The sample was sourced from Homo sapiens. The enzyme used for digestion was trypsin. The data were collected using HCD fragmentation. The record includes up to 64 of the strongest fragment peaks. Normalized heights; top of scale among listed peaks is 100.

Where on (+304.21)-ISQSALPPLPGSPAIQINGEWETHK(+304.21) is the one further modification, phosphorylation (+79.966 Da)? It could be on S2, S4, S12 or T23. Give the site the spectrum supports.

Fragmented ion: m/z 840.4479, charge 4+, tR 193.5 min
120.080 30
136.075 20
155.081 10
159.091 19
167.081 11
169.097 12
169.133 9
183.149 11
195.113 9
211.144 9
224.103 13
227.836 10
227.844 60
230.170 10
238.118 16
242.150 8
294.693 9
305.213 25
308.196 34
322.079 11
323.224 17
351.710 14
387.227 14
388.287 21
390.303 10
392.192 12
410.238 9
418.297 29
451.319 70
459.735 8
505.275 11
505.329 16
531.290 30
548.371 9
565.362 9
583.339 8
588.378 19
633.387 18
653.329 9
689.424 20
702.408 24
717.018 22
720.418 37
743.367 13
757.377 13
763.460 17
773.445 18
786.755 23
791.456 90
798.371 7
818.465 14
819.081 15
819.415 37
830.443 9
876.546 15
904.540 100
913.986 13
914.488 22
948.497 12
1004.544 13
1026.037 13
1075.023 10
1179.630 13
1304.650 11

b4 at 720.418, b5 at 791.456 and b6 at 904.540 can be matched with the modification on S12, but not with it on S4. Localization to S12 is in line with b4 at 720.418, b5 at 791.456 and b6 at 904.540; localization to S2 is not. y3 at 689.424, y4 at 818.465 and y13^2+ at 913.986 can be matched with the modification on S12, but not with it on T23. S12 is the site: (+304.21)-ISQSALPPLPGS(+79.97)PAIQINGEWETHK(+304.21).

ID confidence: 99%
Assignments: 904.540 (b6), 791.456 (b5), 451.319 (y1), 819.415 (y19^3+ iso1), 720.418 (b4), 308.196 (int LPP), 418.297 (b1), 305.213 (tag ion), 702.408 (b4-18), 914.488 (y13^2+ iso1), 689.424 (y3), 588.378 (y2), 159.091 (imm. W), 633.387 (b3), 773.445 (b5-18), 763.460 (a5), 505.329 (b2), 876.546 (a6), 819.081 (y19^3+), 818.465 (y4), 913.986 (y13^2+), 1004.544 (y5), 169.097 (int PA), 948.497 (y14-98^2+), 1304.650 (y8), 322.079 (int PGS(+79.97)), 183.149 (int LP-28), 390.303 (a1), 155.081 (int PG), 410.238 (int PAIQ), 211.144 (int LP), 294.693 (y2^2+), 195.113 (int PP), 242.150 (int IQ)